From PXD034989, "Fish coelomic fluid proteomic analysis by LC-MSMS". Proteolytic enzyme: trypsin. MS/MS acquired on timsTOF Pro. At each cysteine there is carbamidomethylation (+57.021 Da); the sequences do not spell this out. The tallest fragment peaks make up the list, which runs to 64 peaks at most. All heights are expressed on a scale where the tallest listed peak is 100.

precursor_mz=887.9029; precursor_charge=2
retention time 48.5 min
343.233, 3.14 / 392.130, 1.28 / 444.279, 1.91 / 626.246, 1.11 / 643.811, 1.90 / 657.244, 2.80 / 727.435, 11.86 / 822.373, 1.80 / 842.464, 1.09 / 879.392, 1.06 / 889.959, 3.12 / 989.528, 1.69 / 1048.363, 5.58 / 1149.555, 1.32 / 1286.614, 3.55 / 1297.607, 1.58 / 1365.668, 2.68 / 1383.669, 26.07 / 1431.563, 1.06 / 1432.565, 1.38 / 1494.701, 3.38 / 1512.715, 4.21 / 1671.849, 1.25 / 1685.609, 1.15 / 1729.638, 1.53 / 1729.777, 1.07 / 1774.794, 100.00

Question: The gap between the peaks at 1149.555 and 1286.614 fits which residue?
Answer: Subtraction gives 137.059, which matches the residue mass of histidine (H) (137.059).

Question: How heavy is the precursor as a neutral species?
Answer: Applying (m/z − 1.00728) × 2 yields 1773.791 Da.

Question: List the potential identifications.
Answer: MMEPHCFDPSVTPVK
Reliability: very high

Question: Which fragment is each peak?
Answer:
y3 343.233
b3 392.130
y4 444.279
b5 626.246
y11^2+ 643.811
internal PHCFD 657.244
y7 727.435
y14^2+ 822.373
y8 842.464
prec-NH3^2+ 879.392
y9 989.528
b8 1048.363
y10 1149.555
y11 1286.614
y12-H2O 1365.668
y12 1383.669
b12 1432.565
y13-H2O 1494.701
y13 1512.715
prec 1774.794

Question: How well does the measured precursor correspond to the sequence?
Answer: Calculated m/z: 887.9017; error: +1.4 ppm.

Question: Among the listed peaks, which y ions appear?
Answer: y3, y4, y7, y8, y9, y10, y11, y12, y13 and y14.